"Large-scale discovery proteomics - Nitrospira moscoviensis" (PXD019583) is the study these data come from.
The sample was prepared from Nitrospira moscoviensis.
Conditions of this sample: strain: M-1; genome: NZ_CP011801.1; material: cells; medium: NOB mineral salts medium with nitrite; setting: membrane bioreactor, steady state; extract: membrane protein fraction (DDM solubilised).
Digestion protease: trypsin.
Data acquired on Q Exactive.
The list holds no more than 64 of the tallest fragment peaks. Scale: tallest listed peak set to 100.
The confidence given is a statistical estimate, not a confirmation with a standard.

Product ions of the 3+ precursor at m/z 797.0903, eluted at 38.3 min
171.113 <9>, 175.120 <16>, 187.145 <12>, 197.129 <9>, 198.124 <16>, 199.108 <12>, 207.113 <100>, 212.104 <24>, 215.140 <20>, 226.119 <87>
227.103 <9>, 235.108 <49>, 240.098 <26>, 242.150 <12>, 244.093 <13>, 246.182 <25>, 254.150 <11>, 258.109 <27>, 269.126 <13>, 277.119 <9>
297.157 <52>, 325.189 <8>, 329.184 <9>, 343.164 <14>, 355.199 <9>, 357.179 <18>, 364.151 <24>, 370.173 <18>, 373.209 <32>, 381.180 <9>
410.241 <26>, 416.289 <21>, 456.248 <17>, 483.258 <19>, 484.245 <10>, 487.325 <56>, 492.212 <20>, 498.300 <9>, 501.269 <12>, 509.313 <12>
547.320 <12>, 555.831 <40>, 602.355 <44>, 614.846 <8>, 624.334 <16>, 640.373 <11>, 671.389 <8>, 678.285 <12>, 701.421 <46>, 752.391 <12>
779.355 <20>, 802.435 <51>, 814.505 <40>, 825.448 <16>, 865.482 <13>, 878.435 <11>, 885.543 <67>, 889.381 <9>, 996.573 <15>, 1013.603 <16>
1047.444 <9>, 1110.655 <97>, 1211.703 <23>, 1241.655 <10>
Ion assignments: 207.113 a2+; 1110.655 y11+; 226.119 internal PQ; 885.543 y9+; 487.325 y5+; 297.157 internal PQA; 235.108 b2+; 701.421 y7+; 602.355 y6+; 814.505 y8+; 555.831 y11++; 373.209 internal GTIT; 258.109 internal EQ; 240.098 internal EQ-H2O; 410.241 internal PQAL; 246.182 y2+; 364.151 b3+; 1211.703 y12+; 416.289 y4+; 492.212 b4+; 215.140 internal TI; 357.179 internal DAGL; 198.124 internal PQ-CO; 1013.603 y10+; 624.334 internal PQALVD; 996.573 y10-NH3+; 343.164 internal VDAG; 244.093 internal DAG; 242.150 internal AGL; 187.145 internal TI-CO; 199.108 internal TP; 509.313 internal PQALV; 547.320 y11-NH3++; 678.285 b5+; 277.119 internal FE; 171.113 internal GL; 889.381 b8-H2O+; 498.300 y10-H2O++; 197.129 internal TI-H2O
Peptide call: SFEQWTGAGTITPQALVDAGLVK (0.99)
Mods: none
Molecular formula: C108H169N27O34
Mass error: +6.9 ppm
Matched intensity: 76%
Cleavages seen: 14 of 22
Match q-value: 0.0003
Protein match: Large ribosomal subunit protein uL15 (rplO, A0A0K2G9M5)
Protein's organism: Nitrospira moscoviensis